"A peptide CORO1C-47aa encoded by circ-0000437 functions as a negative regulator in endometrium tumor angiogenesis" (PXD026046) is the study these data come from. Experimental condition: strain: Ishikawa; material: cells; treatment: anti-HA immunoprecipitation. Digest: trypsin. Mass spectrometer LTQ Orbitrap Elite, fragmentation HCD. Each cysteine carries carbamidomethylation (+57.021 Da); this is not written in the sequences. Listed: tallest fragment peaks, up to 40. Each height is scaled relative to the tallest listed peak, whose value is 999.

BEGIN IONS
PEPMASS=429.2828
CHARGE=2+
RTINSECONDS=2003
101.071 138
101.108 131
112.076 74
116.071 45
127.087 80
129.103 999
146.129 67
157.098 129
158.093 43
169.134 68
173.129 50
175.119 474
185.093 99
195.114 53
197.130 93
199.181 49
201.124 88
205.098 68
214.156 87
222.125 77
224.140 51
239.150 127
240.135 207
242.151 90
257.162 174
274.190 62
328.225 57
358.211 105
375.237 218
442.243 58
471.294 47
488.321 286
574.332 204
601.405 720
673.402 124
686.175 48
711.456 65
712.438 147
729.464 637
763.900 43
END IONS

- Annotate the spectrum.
  175.119: y1 +R | 274.190: y2 +V | 375.237: y3 +T | 488.321: y4 +I | 601.405: y5 +L | 729.464: y6 +Q | 257.162: b2 +KQ | 158.093: y1-NH3 | 358.211: y3-NH3 | 471.294: y4-NH3 | 711.456: y6-H2O | 712.438: y6-NH3 | 239.150: b2-H2O | 240.135: b2-NH3 | 101.108: a1 | 173.129: internal TV-CO | 201.124: internal TV | 214.156: internal QL-CO | 242.151: internal QL | 328.225: internal LIT | 101.071: imm. Q

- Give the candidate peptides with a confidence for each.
  KQLITVR
Conf.: 99%